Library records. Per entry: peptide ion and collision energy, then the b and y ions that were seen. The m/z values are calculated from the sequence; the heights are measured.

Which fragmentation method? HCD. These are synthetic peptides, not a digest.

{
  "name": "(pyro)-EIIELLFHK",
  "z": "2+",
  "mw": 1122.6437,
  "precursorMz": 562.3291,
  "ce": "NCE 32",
  "peakList": [[147.113, 20, "y1"], [225.123, 5, "b2"], [284.172, 54, "y2"], [329.208, 3, "y5++"], [338.207, 63, "b3"], [393.729, 13, "y6++"], [431.240, 53, "y3"], [450.271, 45, "y7++"], [467.250, 52, "b4"], [544.324, 67, "y4"], [580.334, 23, "b5"], [657.408, 91, "y5"], [693.418, 7, "b6"], [786.451, 100, "y6"], [899.535, 21, "y7"], [977.545, 2, "b8"]]
}

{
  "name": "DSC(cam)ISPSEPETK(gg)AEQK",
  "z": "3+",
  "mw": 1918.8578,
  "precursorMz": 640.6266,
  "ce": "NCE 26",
  "peakList": [[147.113, 2, "y1"], [203.066, 6, "b2"], [275.171, 3, "y2"], [363.097, 21, "b3"], [404.214, 1, "y3"], [409.722, 2, "y6++"], [475.251, 4, "y4"], [476.181, 6, "b4"], [522.770, 32, "y8++"], [563.213, 6, "b5"], [587.291, 2, "y9++"], [630.807, 4, "y10++"], [679.333, 68, "y11++"], [717.389, 2, "y5"], [722.849, 100, "y12++"], [779.391, 23, "y13++"], [818.437, 5, "y6"], [859.407, 11, "y14++"], [876.340, 2, "b8"], [947.479, 3, "y7"], [1044.532, 27, "y8"], [1173.575, 2, "y9"], [1260.607, 2, "y10"], [1357.659, 2, "y11"]]
}

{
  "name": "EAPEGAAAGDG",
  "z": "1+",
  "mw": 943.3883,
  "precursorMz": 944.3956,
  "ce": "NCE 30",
  "peakList": [[298.140, 10, "b3"], [319.125, 10, "y4"], [390.162, 9, "y5"], [461.199, 10, "y6"], [484.204, 10, "b5"], [518.221, 12, "y7"], [555.241, 29, "b6"], [626.278, 38, "b7"], [697.315, 27, "b8"], [744.316, 100, "y9"], [754.337, 9, "b9"]]
}

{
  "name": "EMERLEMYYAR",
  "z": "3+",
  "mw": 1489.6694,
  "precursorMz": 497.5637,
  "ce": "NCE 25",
  "peakList": [[175.119, 9, "y1"], [205.113, 5, "y3++"], [246.156, 20, "y2"], [261.090, 2, "b2"], [286.645, 14, "y4++"], [352.165, 9, "y5++"], [409.219, 90, "y3"], [551.279, 18, "y8++"], [572.283, 100, "y4"], [615.800, 50, "y9++"], [659.318, 1, "b5"], [681.321, 14, "y10++"], [703.323, 69, "y5"], [788.361, 7, "b6"], [832.366, 8, "y6"], [919.401, 5, "b7"], [945.450, 2, "y7"]]
}